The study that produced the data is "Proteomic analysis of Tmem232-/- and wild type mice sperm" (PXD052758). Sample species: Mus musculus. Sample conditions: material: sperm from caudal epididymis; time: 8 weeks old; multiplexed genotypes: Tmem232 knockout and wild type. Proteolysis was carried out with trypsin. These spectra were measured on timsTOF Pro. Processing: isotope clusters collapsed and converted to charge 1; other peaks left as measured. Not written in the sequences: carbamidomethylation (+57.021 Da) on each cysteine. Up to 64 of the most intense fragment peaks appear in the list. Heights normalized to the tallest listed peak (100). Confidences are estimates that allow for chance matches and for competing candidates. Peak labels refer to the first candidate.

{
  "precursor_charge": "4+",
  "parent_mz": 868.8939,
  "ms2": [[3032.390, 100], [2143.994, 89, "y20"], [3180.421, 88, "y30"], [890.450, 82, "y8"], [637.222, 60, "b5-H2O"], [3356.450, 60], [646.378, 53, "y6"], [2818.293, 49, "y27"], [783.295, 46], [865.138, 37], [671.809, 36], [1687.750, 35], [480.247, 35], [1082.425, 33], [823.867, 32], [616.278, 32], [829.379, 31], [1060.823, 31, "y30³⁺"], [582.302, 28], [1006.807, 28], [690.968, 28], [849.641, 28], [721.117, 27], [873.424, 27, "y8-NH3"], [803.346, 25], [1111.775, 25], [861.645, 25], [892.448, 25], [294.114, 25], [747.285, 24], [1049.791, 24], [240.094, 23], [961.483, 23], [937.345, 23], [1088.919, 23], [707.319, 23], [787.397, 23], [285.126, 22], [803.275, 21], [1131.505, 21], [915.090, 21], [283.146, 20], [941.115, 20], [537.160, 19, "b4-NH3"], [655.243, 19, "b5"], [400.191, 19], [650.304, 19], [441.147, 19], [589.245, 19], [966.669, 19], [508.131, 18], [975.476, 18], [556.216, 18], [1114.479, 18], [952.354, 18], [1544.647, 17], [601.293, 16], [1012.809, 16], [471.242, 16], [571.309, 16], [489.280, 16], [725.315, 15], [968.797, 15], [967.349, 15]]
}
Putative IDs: {"EYM(ox)NTSEVSSGKPVSSHCDSPSSIEDSLDLAK": "low, 60%"}
Precursor neutral mass: 3471.546 Da